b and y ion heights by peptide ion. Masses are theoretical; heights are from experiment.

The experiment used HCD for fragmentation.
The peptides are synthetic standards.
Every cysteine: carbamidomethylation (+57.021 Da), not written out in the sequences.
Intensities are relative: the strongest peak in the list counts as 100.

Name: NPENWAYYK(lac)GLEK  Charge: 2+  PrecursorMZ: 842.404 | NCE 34
  147.11   35 "y1"
  212.10   59 "b2"
  276.16   25 "y2"
  341.15   79 "b3"
  389.24   14 "y3"
  446.26   100 "y4"
  455.19   25 "b4"
  641.27   21 "b5"
  646.38   63 "y5"
  712.30   8 "b6"
  809.44   81 "y6"
  972.50   89 "y7"
  1038.43   6 "b8"
  1043.54   99 "y8"
  1229.62   43 "y9"
  1343.66   40 "y10"
  1472.71   12 "y11"

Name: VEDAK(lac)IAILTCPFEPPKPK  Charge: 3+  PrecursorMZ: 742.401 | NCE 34
  147.11   19 "y1"
  229.12   32 "b2"
  244.17   22 "y2"
  344.15   12 "b3"
  372.26   2 "y3"
  400.21   3 "b7(2+)"
  415.18   5 "b4"
  469.31   7 "y4"
  470.27   12 "y8(2+)"
  566.37   100 "y5"
  615.30   9 "b5"
  695.41   8 "y6"
  728.38   9 "b6"
  799.42   20 "b7"
  842.48   8 "y7"
  912.50   6 "b8"
  939.53   62 "y8"

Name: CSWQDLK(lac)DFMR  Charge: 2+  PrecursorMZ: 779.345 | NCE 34
  175.12   32 "y1"
  306.16   10 "y2"
  441.23   2 "y6(2+)"
  453.23   46 "y3"
  562.77   1 "y8(2+)"
  568.25   32 "y4"
  768.37   46 "y5"
  881.45   61 "y6"
  996.48   100 "y7"
  1124.54   67 "y8"
  1310.62   42 "y9"
  1397.65   12 "y10"

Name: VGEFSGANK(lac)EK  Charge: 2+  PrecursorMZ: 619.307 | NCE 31
  147.11   11 "y1"
  157.10   67 "b2"
  276.16   8 "y2"
  286.14   62 "b3"
  331.18   1 "y5(2+)"
  359.69   1 "y6(2+)"
  403.21   6 "y7(2+)"
  433.21   6 "b4"
  476.27   10 "y3"
  476.74   3 "y8(2+)"
  481.73   1 "b9(2+)"
  520.24   2 "b5"
  541.26   1 "y9(2+)"
  546.25   1 "b10(2+)"
  569.77   1 "y10(2+)"
  577.26   1 "b6"
  590.31   23 "y4"
  648.30   1 "b7"
  661.35   15 "y5"
  718.37   60 "y6"
  762.34   1 "b8"
  805.41   100 "y7"
  952.47   48 "y8"
  962.46   1 "b9"
  1081.52   9 "y9"
  1091.50   1 "b10"
  1138.54   29 "y10"

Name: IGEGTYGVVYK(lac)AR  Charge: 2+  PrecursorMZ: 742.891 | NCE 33
  171.11   14 "b2"
  175.12   12 "y1"
  246.16   6 "y2"
  300.16   5 "b3"
  357.18   2 "b4"
  446.27   11 "y3"
  458.22   1 "b5"
  514.28   1 "y8(2+)"
  609.34   33 "y4"
  621.29   1 "b6"
  708.40   54 "y5"
  777.38   1 "b8"
  807.47   21 "y6"
  864.49   100 "y7"
  876.45   1 "b9"
  1027.56   72 "y8"
  1128.60   20 "y9"
  1185.63   38 "y10"
  1314.67   6 "y11"
  1371.69   23 "y12"

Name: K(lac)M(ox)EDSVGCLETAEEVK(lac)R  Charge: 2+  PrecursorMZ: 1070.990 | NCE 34
  175.12   58 "y1"
  348.16   70 "b2"
  375.24   51 "y2"
  474.30   46 "y3"
  477.20   28 "b3"
  592.23   52 "b4"
  603.35   62 "y4"
  732.39   46 "y5"
  803.43   41 "y6"
  904.47   100 "y7"
  1033.52   84 "y8"
  1146.60   52 "y9"
  1363.65   55 "y11"

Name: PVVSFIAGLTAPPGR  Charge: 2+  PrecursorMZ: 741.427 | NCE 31
  175.12   10 "y1"
  197.13   100 "b2"
  232.14   2 "y2"
  296.20   43 "b3"
  329.19   10 "y3"
  383.23   20 "b4"
  426.25   43 "y4"
  497.28   25 "y5"
  530.30   20 "b5"
  598.33   31 "y6"
  643.38   13 "b6"
  711.41   10 "y7"
  714.42   6 "b7"
  768.44   66 "y8"
  771.44   3 "b8"
  839.47   91 "y9"
  884.52   2 "b9"
  952.56   48 "y10"
  985.57   1 "b10"
  1056.61   1 "b11"
  1099.63   22 "y11"
  1186.66   45 "y12"
  1285.73   35 "y13"
  1384.79   1 "y14"

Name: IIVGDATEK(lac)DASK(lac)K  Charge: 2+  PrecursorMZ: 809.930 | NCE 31
  147.11   12 "y1"
  227.18   100 "b2"
  326.24   5 "b3"
  347.23   7 "y2"
  383.27   2 "b4"
  434.26   11 "y3"
  498.29   1 "b5"
  500.27   1 "b9(2+)"
  505.30   17 "y4"
  525.77   6 "y8(2+)"
  569.33   1 "b6"
  593.30   1 "b11(2+)"
  618.80   1 "y10(2+)"
  620.32   13 "y5"
  670.38   1 "b7"
  696.85   6 "y12(2+)"
  753.39   1 "y13(2+)"
  820.44   19 "y6"
  949.48   14 "y7"
  1050.53   23 "y8"
  1121.57   14 "y9"
  1185.60   1 "b11"
  1236.60   10 "y10"
  1293.62   39 "y11"
  1392.69   32 "y12"
  1505.77   3 "y13"

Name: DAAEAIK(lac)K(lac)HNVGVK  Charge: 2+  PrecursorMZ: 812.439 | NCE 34
  147.11   41 "y1"
  187.07   78 "b2"
  246.18   7 "y2"
  258.11   77 "b3"
  303.20   42 "y3"
  387.15   44 "b4"
  402.27   16 "y4"
  458.19   65 "b5"
  516.31   42 "y5"
  527.31   12 "y8(2+)"
  571.27   18 "b6"
  583.85   16 "y9(2+)"
  619.37   19 "y10(2+)"
  653.37   88 "y6"
  719.41   12 "y12(2+)"
  771.39   8 "b7"
  853.49   78 "y7"
  1053.61   100 "y8"
  1108.56   8 "b9"
  1166.69   58 "y9"
  1222.61   11 "b10"
  1237.73   54 "y10"
  1321.67   11 "b11"
  1366.77   19 "y11"
  1378.70   13 "b12"
  1437.81   7 "y12"

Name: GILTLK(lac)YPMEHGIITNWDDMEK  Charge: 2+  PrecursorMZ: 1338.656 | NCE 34
  147.11   94 "y1"
  276.16   83 "y2"
  407.20   100 "y3"
  522.22   99 "y4"
  637.25   52 "y5"
  823.33   46 "y6"
  1038.42   73 "y8"
  1458.67   53 "y12"

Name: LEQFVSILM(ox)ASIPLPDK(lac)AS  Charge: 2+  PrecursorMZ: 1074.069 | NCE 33
  243.13   11 "b2"
  371.19   18 "b3"
  377.20   14 "y3"
  518.26   10 "b4"
  589.28   100 "y5"
  617.33   11 "b5"
  702.37   7 "y6"
  704.36   13 "b6"
  799.42   43 "y7"
  817.45   13 "b7"